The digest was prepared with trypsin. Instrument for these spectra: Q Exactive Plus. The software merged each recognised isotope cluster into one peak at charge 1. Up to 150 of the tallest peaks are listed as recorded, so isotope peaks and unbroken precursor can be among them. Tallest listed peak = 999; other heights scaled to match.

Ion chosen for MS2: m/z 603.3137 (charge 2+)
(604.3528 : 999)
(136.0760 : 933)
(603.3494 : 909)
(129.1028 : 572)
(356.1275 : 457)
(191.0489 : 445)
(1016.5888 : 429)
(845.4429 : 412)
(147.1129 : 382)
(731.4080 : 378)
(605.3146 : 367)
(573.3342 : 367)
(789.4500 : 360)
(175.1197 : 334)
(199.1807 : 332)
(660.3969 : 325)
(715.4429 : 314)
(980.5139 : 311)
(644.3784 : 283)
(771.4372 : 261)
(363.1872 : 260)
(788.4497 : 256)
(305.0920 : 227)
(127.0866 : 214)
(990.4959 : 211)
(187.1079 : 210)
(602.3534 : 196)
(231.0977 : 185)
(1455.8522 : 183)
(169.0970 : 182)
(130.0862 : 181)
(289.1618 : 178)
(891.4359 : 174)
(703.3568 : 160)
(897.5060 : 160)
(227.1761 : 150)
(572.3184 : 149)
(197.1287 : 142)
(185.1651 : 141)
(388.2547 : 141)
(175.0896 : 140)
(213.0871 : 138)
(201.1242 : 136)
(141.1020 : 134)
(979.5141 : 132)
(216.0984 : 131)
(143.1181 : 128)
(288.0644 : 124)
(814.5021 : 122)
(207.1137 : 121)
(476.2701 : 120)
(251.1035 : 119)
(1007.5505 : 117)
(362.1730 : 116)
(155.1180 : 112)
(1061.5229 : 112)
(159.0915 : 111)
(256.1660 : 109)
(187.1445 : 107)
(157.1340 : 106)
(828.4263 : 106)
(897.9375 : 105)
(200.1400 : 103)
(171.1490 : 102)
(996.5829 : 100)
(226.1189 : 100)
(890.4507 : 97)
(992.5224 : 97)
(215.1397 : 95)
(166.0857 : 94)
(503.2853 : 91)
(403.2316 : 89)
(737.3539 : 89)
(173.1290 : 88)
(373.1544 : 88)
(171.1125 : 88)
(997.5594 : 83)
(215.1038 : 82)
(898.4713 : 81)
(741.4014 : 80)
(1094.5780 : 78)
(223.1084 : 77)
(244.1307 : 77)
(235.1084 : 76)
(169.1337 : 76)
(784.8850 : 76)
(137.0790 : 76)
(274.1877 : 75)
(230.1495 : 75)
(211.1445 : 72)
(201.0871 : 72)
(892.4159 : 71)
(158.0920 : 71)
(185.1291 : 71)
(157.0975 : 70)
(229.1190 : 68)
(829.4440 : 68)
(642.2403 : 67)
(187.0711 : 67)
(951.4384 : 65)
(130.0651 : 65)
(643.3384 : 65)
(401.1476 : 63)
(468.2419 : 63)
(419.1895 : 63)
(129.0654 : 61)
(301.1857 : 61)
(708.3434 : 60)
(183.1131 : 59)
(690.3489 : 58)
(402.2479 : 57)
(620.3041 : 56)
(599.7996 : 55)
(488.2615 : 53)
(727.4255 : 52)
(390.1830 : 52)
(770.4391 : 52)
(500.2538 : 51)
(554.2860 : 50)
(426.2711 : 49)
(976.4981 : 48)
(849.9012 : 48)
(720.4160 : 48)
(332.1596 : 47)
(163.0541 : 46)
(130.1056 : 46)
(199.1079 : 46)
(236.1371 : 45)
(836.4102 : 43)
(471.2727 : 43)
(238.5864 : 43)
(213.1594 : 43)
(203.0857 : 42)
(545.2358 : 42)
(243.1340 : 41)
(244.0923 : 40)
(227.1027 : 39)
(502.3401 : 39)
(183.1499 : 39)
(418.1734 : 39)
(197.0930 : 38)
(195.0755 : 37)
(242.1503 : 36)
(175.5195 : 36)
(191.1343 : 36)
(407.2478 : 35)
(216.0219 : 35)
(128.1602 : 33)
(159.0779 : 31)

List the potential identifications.
- [+43.0058]-M[+15.9949]NIQALLSEK [90%]

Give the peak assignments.
129.1028 y1-H2O, 191.0489 b1, 147.1129 y1, 660.3969 y6, 363.1872 y3, 788.4497 y7, 305.0920 b2, 130.0862 y1-NH3, 288.0644 b2-NH3, 476.2701 y4, 997.5594 y9-H2O, 401.1476 b3-NH3, 390.1830 a3, 770.4391 y7-H2O, 163.0541 a1, 130.1056 y1-H2O isotope, 418.1734 b3

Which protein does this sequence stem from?
Arginine--tRNA ligase (argS, A0ABD0BUD5), residues 1 to 10.